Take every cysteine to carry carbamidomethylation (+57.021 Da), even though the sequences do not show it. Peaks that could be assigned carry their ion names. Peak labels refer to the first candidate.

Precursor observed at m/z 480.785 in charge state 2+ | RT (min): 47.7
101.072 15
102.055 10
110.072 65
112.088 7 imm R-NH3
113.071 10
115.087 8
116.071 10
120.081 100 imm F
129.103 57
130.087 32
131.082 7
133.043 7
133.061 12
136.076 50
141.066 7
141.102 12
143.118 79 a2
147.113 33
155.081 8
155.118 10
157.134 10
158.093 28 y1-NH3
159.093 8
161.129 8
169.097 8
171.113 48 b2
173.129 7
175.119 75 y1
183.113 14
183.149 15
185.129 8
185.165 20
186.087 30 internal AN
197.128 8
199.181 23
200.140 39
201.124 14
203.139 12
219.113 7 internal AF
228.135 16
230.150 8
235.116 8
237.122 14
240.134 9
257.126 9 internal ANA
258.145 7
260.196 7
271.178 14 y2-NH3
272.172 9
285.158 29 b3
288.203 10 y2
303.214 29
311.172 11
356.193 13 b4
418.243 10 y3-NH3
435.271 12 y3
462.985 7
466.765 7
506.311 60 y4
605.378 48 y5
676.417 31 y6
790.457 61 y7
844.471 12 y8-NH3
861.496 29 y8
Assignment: VANAVAFIR (prob. 99%)
Modifications: none
Elemental formula: C44H73N13O11
Theoretical neutral mass: 959.5553 Da
Bonds covered: 8 of 8
From protein: ATP-binding cassette sub-family B member 10, mitochondrial (ABCB10, Q9NRK6)
Position in protein: 609-617

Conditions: This sample is of Homo sapiens origin. Experimental condition: material: liver tissue; method: LC-MS/MS, Q Exactive HF. Ions fragmented via HCD.